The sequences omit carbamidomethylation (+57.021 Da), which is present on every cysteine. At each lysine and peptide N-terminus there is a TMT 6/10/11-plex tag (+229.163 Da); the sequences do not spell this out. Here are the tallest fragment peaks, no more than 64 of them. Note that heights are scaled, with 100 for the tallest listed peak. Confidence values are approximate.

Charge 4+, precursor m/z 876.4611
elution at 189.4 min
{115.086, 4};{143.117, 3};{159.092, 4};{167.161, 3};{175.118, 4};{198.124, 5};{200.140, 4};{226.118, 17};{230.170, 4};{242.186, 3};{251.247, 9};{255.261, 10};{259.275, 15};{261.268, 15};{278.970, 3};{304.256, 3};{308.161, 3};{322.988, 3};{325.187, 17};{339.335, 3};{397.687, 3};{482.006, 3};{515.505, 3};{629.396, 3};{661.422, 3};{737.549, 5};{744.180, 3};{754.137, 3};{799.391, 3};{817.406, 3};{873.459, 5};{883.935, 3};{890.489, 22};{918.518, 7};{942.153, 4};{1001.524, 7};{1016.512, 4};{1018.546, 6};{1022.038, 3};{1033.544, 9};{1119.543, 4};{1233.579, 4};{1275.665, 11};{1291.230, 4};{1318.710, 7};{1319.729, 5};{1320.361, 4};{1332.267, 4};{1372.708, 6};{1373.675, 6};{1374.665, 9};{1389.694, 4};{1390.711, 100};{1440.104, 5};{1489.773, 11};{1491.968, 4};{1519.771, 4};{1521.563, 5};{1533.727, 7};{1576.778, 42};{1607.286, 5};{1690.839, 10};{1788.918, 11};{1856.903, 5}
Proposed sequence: RFLEDQVGTDVPQVIWDELDEQEKR (90%)
Molecular formula: C149[13C]8H246N38[15N]2O50 | Monoisotopic mass: 3501.8146 Da | Precursor mass error: +0.2 ppm | Share of listed intensity explained: 57% | Bonds covered: 10 of 24 | Protein: phosphoenolpyruvate carboxykinase (GTP) (MGAL_10B018446, A0A8B6CG53) | Organism: Mytilus galloprovincialis | Precursor neutral mass: 3501.815 Da | Order not fixed by the main ion series: R1-D5, V7-D10, P12-Q13, V14-I15, W16-L19, E21-Q22, E23-K24
Fragment annotation:
y1	175.12
y3	661.42
y5	918.52
y6	1033.54
y10	1576.78
y12	1788.92
b5	890.49
b6	1018.55
b10	1390.71
b11	1489.77
y6-NH3	1016.51
b3-NH3	629.40
b5-NH3	873.46
b6-NH3	1001.52
b10-H2O	1372.71
b10-NH3	1373.68
int PQ-CO	198.12
int PQ	226.12
int VPQ	325.19
immonium W	159.09
cleaved tag	230.17

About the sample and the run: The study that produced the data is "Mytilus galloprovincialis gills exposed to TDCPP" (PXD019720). The sample analysed here came from Mytilus galloprovincialis. Experimental condition: run type: fraction series; material: gills; mixed conditions: control, solvent control (acetone) and TDCPP 10 µg/L at 7 and 28 days; extract: high pH reversed-phase peptide fraction; fraction: fraction 4. The protein sample was treated with trypsin for digestion. Data were collected on LTQ Orbitrap Elite.